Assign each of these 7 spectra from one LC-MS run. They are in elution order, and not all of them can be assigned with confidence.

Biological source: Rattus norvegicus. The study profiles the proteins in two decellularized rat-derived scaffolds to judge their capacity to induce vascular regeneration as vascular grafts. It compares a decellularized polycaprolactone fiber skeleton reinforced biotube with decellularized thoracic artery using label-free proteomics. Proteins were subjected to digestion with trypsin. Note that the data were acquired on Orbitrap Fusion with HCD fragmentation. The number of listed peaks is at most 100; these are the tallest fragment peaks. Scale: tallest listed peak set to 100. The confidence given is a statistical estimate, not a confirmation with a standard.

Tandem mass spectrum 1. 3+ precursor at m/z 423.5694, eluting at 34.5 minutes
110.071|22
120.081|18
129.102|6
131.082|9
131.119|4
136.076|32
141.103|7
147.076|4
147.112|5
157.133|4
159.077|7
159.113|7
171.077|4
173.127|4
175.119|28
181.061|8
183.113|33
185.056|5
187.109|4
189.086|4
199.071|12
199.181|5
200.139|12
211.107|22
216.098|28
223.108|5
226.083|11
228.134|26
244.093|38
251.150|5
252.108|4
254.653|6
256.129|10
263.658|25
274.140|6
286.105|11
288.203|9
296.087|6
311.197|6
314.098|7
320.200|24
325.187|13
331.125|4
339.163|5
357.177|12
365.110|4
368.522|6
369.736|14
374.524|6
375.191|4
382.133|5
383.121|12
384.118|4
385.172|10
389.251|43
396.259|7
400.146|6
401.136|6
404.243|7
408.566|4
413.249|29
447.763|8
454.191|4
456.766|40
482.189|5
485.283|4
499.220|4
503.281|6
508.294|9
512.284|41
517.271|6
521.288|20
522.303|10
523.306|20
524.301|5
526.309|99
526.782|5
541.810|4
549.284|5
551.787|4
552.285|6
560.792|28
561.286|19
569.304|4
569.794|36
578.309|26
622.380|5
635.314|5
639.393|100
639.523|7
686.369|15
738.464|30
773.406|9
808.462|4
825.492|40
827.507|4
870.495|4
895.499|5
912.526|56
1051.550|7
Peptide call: LNESSVLHTLR (confidence 99%)
Mods: none
Formula: C54H93N17O18
Cleavages seen: 10 of 10
Protein: Unconventional myosin-XVIIIa (Myo18a, D3ZFD0)
Location: 416-426
Protein's organism: Rattus norvegicus
Order not shown by the fragments: none
Matched peaks: y(1) +R at 175.119, y(2) +L at 288.203, y(3) +T at 389.251, y(4) +H at 526.309, y(4)²⁺ at 263.658, y(5) +L at 639.393, y(5)²⁺ at 320.200, y(6) +V at 738.464, y(6)²⁺ at 369.736, y(7) +S at 825.492, y(7)²⁺ at 413.249, y(8) +S at 912.526, y(8)²⁺ at 456.766, y(9)²⁺ +E at 521.288, y(10)²⁺ +N at 578.309, b(2) +LN at 228.134, b(3) +E at 357.177, y(4)-H2O at 508.294, y(4)-H2O²⁺ at 254.653, y(5)-H2O²⁺ at 311.197, y(7)-NH3 at 808.462, y(7)-H2O²⁺ at 404.243, y(8)-NH3 at 895.499, y(8)-H2O²⁺ at 447.763, y(9)-H2O²⁺ at 512.284, y(10)-H2O²⁺ at 569.304, y(10)-NH3²⁺ at 569.794, b(2)-NH3 at 211.107, b(3)-H2O at 339.163, a(2) at 200.139, int SV-CO at 159.113, int SV at 187.109, int NE-CO at 216.098, int NE-H2O at 226.083, int NE at 244.093, int LH at 251.150, int SSV-H2O at 256.129, int SSV at 274.140, int NES at 331.125, immonium H at 110.071

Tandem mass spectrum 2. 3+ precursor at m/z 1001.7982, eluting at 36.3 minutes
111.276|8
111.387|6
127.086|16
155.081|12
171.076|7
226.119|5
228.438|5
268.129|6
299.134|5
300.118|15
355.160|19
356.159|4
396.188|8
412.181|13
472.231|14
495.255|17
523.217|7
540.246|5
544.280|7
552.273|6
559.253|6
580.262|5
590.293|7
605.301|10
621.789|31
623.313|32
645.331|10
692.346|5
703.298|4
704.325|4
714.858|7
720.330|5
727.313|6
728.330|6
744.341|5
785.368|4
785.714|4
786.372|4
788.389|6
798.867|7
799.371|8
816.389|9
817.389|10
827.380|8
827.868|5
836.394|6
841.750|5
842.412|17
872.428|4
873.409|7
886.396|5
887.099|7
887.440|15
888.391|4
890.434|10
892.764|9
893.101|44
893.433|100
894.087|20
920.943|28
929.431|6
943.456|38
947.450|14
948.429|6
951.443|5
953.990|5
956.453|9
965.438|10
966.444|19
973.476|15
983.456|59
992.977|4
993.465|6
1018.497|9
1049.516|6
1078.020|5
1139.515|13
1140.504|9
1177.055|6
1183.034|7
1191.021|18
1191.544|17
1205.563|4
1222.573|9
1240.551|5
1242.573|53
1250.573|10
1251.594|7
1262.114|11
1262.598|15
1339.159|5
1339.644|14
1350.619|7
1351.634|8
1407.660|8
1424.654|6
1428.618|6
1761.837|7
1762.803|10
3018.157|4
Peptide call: GPP[Oxidation]GAVGAP[Oxidation]GPQGFQGPAGEP[Oxidation]GEP[Oxidation]GQTGPAGSR (confidence 60%)
Matched peaks: y(6) at 544.280, y(7) +T at 645.331, y(10) +P[Oxidation]GQ at 943.456, y(10)²⁺ at 472.231, y(13) +P[Oxidation]GE at 1242.573, y(13)²⁺ at 621.789, y(15) +GE at 1428.618, y(17)²⁺ +PA at 798.867, y(18)²⁺ +G at 827.380, y(21)²⁺ +GFQ at 993.465, y(25)²⁺ at 1191.021, b(2) +GP at 155.081, b(3) +P[Oxidation] at 268.129, b(5) +GA at 396.188, b(6) +V at 495.255, b(7) +G at 552.273, b(8) +A at 623.313, b(11) +P[Oxidation]GP at 890.434, b(12) +Q at 1018.497, b(14) +GF at 1222.573, b(15) +Q at 1350.619, b(16) +G at 1407.660, b(20) at 1761.837, b(8)-H2O at 605.301, b(11)-H2O at 872.428, b(14)-NH3 at 1205.563, a(2) at 127.086, int GPA at 226.119, int P[Oxidation]GQ at 299.134, int GEP[Oxidation] at 300.118, int PAGE at 355.160, y(17)²⁺ 13C at 799.371

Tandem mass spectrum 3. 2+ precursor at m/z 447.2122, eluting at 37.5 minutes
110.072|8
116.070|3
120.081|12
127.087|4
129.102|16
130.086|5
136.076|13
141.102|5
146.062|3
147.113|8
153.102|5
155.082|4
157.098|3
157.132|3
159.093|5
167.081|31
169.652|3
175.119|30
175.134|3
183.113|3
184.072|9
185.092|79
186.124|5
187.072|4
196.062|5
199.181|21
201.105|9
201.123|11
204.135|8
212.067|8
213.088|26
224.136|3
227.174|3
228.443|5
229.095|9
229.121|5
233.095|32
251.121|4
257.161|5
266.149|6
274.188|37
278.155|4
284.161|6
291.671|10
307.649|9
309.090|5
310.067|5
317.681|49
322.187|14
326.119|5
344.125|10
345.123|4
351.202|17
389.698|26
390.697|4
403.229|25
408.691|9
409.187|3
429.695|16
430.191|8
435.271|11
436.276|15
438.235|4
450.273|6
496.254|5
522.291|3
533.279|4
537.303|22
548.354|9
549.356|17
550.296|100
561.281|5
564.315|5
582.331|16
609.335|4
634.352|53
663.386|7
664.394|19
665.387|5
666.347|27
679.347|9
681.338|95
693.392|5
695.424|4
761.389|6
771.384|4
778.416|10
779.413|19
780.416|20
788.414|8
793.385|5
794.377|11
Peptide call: DPMFEVR (confidence 99%)
Mods: none
Formula: C39H60N10O12S
Cleavages seen: 6 of 6
Protein: Cd300 molecule-like family member E (Cd300le, F1M9Z5)
Location: 116-122
Protein's organism: Rattus norvegicus
Order not shown by the fragments: none
Matched peaks: y(1) +R at 175.119, y(2) +V at 274.188, y(3) +E at 403.229, y(4) +F at 550.296, y(5) +M at 681.338, y(6)²⁺ +P at 389.698, b(2) +DP at 213.088, b(3) +M at 344.125, y(2)-NH3 at 257.161, b(3)-H2O at 326.119, a(2) at 185.092, immonium F at 120.081

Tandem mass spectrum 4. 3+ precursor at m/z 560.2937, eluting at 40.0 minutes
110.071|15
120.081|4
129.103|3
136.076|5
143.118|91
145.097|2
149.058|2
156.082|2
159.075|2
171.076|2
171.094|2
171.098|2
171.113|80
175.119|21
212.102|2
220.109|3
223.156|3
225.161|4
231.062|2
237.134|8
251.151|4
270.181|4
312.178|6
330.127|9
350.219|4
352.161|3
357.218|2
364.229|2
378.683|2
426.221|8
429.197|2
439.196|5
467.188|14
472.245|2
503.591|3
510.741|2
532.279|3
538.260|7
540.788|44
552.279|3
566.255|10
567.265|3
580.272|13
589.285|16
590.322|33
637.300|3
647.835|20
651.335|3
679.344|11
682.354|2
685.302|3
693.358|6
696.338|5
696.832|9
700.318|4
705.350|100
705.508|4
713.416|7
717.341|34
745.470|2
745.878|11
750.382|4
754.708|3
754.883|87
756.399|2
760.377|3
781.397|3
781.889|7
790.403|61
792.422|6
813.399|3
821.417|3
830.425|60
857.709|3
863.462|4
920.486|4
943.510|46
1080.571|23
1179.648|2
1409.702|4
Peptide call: VAVN[Deamidated]DVHLLQYNHR (confidence 99%)
Mods: deamidation on N4
Formula: C74H115N23O22
Cleavages seen: 13 of 13
Order not shown by the fragments: none
Matched peaks: y(1) +R at 175.119, y(2) +H at 312.178, y(3) +N at 426.221, y(4) +Y at 589.285, y(5) +Q at 717.341, y(6) +L at 830.425, y(7) +L at 943.510, y(8) +H at 1080.571, y(8)²⁺ at 540.788, y(9) +V at 1179.648, y(9)²⁺ at 590.322, y(10)²⁺ +D at 647.835, y(11) +N[Deamidated] at 1409.702, y(11)²⁺ at 705.350, y(12)²⁺ +V at 754.883, y(12)³⁺ at 503.591, y(13)²⁺ +A at 790.403, b(2) +VA at 171.113, b(3) +V at 270.181, y(5)-NH3 at 700.318, y(6)-NH3 at 813.399, y(8)-NH3²⁺ at 532.279, y(11)-H2O²⁺ at 696.338, y(11)-NH3²⁺ at 696.832, y(12)-H2O²⁺ at 745.878, y(13)-H2O²⁺ at 781.397, y(13)-NH3²⁺ at 781.889, a(2) at 143.118, int HL-CO at 223.156, int N[Deamidated]D at 231.062, int VH at 237.134, int HL at 251.151, int VN[Deamidated]D at 330.127, int VHL at 350.219, int DVH at 352.161, int VN[Deamidated]DV at 429.197, int N[Deamidated]DVH at 467.188, immonium H at 110.071, immonium Y at 136.076

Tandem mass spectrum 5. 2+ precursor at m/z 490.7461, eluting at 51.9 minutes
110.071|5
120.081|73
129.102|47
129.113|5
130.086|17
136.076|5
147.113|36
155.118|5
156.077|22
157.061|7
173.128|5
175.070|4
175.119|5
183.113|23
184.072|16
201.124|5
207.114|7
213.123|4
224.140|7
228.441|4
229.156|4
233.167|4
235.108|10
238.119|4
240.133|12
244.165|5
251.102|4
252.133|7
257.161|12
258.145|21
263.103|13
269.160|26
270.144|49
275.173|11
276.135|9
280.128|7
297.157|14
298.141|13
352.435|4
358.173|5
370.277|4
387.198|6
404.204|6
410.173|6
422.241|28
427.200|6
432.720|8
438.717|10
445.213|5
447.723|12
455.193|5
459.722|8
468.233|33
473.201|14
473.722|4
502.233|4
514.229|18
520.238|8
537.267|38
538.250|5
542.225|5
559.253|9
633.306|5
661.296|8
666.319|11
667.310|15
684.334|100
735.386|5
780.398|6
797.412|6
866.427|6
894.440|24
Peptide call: NS[Dehydrated]LFDFQK (confidence 90%)
Mods: dehydration on S2
Formula: C46H65N11O13
Cleavages seen: 6 of 7
Protein: Fibrinogen alpha chain (Fga, P06399)
Location: 91-98
Protein's organism: Rattus norvegicus
Order not shown by the fragments: N1-S2
Matched peaks: y(1) +K at 147.113, y(2) +Q at 275.173, y(3) +F at 422.241, y(4) +D at 537.267, y(5) +F at 684.334, y(6) +L at 797.412, b(2) +NS[Dehydrated] at 184.072, b(3) +L at 297.157, b(5) +FD at 559.253, y(1)-H2O at 129.102, y(1)-NH3 at 130.086, y(2)-H2O at 257.161, y(2)-NH3 at 258.145, y(4)-NH3 at 520.238, y(5)-H2O at 666.319, y(5)-NH3 at 667.310, y(6)-NH3 at 780.398, b(3)-NH3 at 280.128, b(4)-NH3 at 427.200, b(5)-NH3 at 542.225, a(2) at 156.077, a(3) at 269.160, int S[Dehydrated]L-CO at 155.118, int S[Dehydrated]L at 183.113, int FD-CO at 235.108, int FD at 263.103, int FQ at 276.135, int FDF at 410.173, immonium F at 120.081

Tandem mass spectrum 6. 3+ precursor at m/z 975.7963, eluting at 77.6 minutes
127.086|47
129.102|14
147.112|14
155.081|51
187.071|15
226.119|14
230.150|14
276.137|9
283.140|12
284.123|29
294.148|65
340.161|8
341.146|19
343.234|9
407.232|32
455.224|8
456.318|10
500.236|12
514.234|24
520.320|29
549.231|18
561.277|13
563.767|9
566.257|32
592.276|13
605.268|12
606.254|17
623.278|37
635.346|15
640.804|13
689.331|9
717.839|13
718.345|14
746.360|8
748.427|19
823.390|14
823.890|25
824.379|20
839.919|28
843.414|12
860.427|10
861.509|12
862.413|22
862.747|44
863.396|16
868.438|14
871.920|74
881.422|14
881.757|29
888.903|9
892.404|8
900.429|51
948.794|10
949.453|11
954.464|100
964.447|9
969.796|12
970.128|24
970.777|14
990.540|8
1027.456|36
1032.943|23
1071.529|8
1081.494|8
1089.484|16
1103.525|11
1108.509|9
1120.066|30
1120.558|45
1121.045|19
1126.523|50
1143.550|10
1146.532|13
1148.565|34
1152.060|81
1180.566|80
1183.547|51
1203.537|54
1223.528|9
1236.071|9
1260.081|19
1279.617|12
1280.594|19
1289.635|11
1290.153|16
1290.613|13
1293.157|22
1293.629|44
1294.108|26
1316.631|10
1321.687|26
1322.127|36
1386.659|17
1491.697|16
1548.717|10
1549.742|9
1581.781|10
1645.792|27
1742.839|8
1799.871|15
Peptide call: GPEGPQGPP[Oxidation]GHVGPPGPDEC[Carbamidomethyl]EILDIIM[Oxidation]K (confidence 70%)
Matched peaks: y(1) +K at 147.112, y(2) +M[Oxidation] at 294.148, y(3) +I at 407.232, y(4) +I at 520.320, y(5) +D at 635.346, y(6) +L at 748.427, y(7) +I at 861.509, y(8) +E at 990.540, y(10) +EC[Carbamidomethyl] at 1279.617, y(12) +PD at 1491.697, y(12)²⁺ at 746.360, y(13) +G at 1548.717, y(14) +P at 1645.792, y(14)²⁺ at 823.390, y(15) +P at 1742.839, y(15)²⁺ at 871.920, y(16) +G at 1799.871, y(16)²⁺ at 900.429, y(20)²⁺ at 1103.525, y(21)²⁺ +P at 1152.060, y(22)²⁺ +G at 1180.566, y(25)³⁺ +GPQ at 881.422, b(2) +GP at 155.081, b(3) +E at 284.123, b(4) +G at 341.146, b(6) +PQ at 566.257, b(7) +G at 623.278, b(11) at 1027.456, b(11)²⁺ at 514.234, b(12) +V at 1126.523, b(12)²⁺ at 563.767, b(13) +G at 1183.547, b(13)²⁺ at 592.276, b(14) +P at 1280.594, b(14)²⁺ at 640.804, b(15)²⁺ +P at 689.331, b(16)²⁺ +G at 717.839, b(18)²⁺ +PD at 823.890, b(21)²⁺ +EC[Carbamidomethyl]E at 1032.943, b(22)²⁺ +I at 1089.484, b(24)²⁺ +LD at 1203.537, b(25)²⁺ +I at 1260.081, b(26)²⁺ +I at 1316.631, y(1)-H2O at 129.102, y(2)-CH4SO at 230.150, y(2)-H2O at 276.137, y(3)-CH4SO at 343.234, y(4)-CH4SO at 456.318, y(14)-CH4SO at 1581.781, y(15)-CH4SO²⁺ at 839.919, y(15)-NH3²⁺ at 863.396, y(16)-CH4SO²⁺ at 868.438, y(20)-CH4SO²⁺ at 1071.529, y(21)-NH3²⁺ at 1143.550, y(22)-CH4SO²⁺ at 1148.565, y(23)-NH3²⁺ at 1236.071, b(6)-NH3 at 549.231, b(7)-H2O at 605.268, b(7)-NH3 at 606.254, b(12)-H2O at 1108.509, a(2) at 127.086, precursor-CH4SO³⁺ at 954.464, precursor-H2O³⁺ at 969.796, precursor-NH3³⁺ at 970.128, int EG at 187.071, int PQ at 226.119, int GPQ at 283.140, int GPQG at 340.161, int PP[Oxidation]GHVG at 561.277, b(16)²⁺ 13C at 718.345, y(25)³⁺ 13C at 881.757

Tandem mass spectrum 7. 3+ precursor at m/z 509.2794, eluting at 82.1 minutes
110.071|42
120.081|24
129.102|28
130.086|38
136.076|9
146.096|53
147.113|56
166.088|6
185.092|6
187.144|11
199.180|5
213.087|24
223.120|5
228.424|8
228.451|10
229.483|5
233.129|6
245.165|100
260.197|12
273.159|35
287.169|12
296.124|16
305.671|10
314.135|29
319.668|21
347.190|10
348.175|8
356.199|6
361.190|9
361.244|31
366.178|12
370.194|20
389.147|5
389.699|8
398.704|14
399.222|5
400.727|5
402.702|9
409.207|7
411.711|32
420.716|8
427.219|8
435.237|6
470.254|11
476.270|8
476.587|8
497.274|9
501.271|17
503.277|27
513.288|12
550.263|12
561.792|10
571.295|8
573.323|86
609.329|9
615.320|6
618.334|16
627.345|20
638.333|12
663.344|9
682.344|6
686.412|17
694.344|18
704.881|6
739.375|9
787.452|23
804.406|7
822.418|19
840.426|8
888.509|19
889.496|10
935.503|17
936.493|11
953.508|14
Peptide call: [Delta:H(2)C(2)]-VFLDHTTIPDTLK (confidence 80%)
Matched peaks: y(1) +K at 147.113, y(2) +L at 260.197, y(3) +T at 361.244, y(4) +D at 476.270, y(5) +P at 573.323, y(5)²⁺ at 287.169, y(6) +I at 686.412, y(7) +T at 787.452, y(8) +T at 888.509, y(9)²⁺ +H at 513.288, y(11)²⁺ +LD at 627.345, b(2) +[Delta:H(2)C(2)]-VF at 273.159, b(4) +LD at 501.271, b(5) +H at 638.333, b(5)²⁺ at 319.668, b(6) +T at 739.375, b(6)²⁺ at 370.194, b(7) +T at 840.426, b(7)²⁺ at 420.716, b(8) +I at 953.508, y(1)-H2O at 129.102, y(1)-NH3 at 130.086, y(10)-H2O²⁺ at 561.792, y(11)-H2O²⁺ at 618.334, b(6)-H2O²⁺ at 361.190, b(7)-H2O at 822.418, b(7)-H2O²⁺ at 411.711, b(8)-H2O at 935.503, a(2) at 245.165, precursor-H2O³⁺ at 503.277, int PD-CO at 185.092, int PD at 213.087, int PDT-H2O at 296.124, int PDT at 314.135, int LDH at 366.178, int TIPD at 427.219, immonium H at 110.071, immonium F at 120.081